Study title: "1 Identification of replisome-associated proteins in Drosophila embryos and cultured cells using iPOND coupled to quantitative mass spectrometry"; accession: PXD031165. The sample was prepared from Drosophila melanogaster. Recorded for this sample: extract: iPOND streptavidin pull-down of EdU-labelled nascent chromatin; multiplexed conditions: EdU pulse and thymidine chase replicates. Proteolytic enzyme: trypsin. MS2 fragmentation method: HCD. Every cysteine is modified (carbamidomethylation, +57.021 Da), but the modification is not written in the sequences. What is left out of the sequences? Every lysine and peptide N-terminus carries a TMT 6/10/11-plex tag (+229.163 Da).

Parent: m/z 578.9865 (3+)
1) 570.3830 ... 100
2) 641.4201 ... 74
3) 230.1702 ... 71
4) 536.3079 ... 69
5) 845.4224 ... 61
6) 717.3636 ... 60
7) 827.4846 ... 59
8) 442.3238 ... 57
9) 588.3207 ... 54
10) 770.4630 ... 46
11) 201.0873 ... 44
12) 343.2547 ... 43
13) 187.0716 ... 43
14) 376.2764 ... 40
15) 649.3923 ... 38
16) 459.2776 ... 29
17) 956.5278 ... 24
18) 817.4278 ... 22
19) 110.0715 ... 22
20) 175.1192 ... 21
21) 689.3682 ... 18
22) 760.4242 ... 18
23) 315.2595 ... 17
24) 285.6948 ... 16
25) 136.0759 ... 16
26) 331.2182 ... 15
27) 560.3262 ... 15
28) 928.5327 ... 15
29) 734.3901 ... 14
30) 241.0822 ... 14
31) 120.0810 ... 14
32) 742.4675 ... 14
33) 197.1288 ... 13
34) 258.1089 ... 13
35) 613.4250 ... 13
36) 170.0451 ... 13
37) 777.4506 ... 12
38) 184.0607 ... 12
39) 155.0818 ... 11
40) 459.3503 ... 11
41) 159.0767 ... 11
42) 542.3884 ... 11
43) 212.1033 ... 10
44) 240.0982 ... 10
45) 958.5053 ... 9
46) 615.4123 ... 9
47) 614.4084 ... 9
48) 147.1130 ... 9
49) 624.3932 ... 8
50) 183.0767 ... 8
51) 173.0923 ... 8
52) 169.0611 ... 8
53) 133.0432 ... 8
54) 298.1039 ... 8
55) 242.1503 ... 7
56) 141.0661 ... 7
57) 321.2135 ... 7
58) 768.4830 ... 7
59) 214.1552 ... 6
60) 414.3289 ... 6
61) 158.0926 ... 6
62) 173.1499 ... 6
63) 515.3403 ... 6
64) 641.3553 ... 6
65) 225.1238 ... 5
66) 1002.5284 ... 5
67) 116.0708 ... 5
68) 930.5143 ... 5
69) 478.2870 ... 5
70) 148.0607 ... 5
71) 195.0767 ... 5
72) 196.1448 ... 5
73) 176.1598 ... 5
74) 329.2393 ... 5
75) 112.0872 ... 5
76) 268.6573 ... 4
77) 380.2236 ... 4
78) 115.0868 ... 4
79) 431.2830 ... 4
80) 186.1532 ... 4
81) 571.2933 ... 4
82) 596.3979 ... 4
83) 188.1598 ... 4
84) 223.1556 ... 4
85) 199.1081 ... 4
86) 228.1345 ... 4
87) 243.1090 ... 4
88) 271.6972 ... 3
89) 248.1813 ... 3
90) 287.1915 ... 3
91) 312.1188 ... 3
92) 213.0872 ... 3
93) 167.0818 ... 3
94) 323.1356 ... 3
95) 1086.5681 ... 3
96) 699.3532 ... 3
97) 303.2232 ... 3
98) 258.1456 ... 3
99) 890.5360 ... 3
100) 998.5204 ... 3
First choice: TQEEQLQLCK
Est. probability: 99%
Mods: only the fixed ones | Theoretical neutral mass: 1733.9388 Da | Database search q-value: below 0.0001 | Protein: Malic enzyme (Men-b, E1JIZ4) | Protein's organism: Drosophila melanogaster | Measured neutral mass: 1733.938 Da | Order not fixed by the main ion series: none
Fragment annotation: y1+ 376.2764, y2+ 536.3079, y2++ 268.6573, y3+ 649.3923, y4+ 777.4506, y5+ 890.5360, b1+ 331.2182, b2+ 459.2776, b3+ 588.3207, b4+ 717.3636, b5+ 845.4224, b6+ 958.5053, b7+ 1086.5681, y4-NH3+ 760.4242, b3-NH3+ 571.2933, b4-H2O+ 699.3532, a1+ 303.2232, a2+ 431.2830, a3+ 560.3262, a4+ 689.3682, a5+ 817.4278, a6+ 930.5143, imm(C(cam)) 133.0432, cleaved tag 230.1702